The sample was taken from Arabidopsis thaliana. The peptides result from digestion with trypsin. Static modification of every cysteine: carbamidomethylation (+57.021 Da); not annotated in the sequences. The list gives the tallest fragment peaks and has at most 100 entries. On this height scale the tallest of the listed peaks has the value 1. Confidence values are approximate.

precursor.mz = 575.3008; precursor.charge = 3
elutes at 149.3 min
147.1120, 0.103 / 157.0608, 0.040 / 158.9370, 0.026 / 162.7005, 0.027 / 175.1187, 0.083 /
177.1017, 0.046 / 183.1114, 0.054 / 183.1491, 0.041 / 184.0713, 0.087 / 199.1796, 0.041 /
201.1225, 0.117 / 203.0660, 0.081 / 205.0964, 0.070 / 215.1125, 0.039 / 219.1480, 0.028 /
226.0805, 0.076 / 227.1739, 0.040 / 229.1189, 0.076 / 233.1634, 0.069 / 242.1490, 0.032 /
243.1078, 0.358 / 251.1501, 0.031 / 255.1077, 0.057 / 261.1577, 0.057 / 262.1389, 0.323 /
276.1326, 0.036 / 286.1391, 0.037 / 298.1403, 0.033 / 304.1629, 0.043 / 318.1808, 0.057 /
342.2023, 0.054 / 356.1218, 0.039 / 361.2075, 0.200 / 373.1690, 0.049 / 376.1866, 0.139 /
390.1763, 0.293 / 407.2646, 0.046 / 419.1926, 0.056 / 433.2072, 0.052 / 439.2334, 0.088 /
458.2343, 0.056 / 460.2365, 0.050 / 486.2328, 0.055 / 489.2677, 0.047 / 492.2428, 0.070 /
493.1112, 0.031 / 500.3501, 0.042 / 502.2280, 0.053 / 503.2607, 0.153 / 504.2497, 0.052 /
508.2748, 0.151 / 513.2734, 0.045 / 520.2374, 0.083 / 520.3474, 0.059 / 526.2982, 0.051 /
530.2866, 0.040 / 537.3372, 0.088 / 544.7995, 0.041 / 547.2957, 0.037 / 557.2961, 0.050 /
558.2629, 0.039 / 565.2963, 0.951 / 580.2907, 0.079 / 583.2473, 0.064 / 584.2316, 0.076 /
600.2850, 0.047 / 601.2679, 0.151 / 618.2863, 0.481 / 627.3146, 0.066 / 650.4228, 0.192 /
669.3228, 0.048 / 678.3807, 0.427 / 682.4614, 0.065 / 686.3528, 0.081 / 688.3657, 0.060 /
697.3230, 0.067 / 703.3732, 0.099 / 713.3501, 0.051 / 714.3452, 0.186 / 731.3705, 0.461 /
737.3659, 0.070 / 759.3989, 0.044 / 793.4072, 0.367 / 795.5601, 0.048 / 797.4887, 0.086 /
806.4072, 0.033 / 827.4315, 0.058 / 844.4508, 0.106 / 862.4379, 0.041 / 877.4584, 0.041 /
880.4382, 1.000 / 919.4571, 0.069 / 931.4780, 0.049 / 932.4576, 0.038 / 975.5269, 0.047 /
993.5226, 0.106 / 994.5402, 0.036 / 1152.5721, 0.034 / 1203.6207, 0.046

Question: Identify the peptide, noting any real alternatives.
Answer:
1. NQFLDLLSDIGFVDK (high, 99%)

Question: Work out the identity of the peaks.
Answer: 147.1120 -> y1, 262.1389 -> y2, 361.2075 -> y3, 508.2748 -> y4, 565.2963 -> y5, 678.3807 -> y6, 793.4072 -> y7, 880.4382 -> y8, 993.5226 -> y9, 243.1078 -> b2, 390.1763 -> b3, 503.2607 -> b4, 618.2863 -> b5, 731.3705 -> b6, 844.4508 -> b7, 931.4780 -> b8, 544.7995 -> y10-H2O^2+, 1203.6207 -> y11-H2O, 226.0805 -> b2-NH3, 486.2328 -> b4-NH3, 714.3452 -> b6-NH3, 827.4315 -> b7-NH3, 215.1125 -> a2, 703.3732 -> a6, 177.1017 -> int GF-CO, 183.1114 -> int LS-H2O, 199.1796 -> int LL-CO, 201.1225 -> int LS, 203.0660 -> int SD, 205.0964 -> int GF, 227.1739 -> int LL, 229.1189 -> int LD, 233.1634 -> int FL-CO, 261.1577 -> int FL, 276.1326 -> int QF, 286.1391 -> int DIG, 304.1629 -> int GFV, 318.1808 -> int IGF, 342.2023 -> int LDL, 373.1690 -> int SDIG, 376.1866 -> int FLD, 419.1926 -> int GFVD, 433.2072 -> int DIGF, 489.2677 -> int FLDL

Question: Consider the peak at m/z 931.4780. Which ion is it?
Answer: m/z 931.4780: b8, the first 8 residues (NQFLDLLS), charge 1+.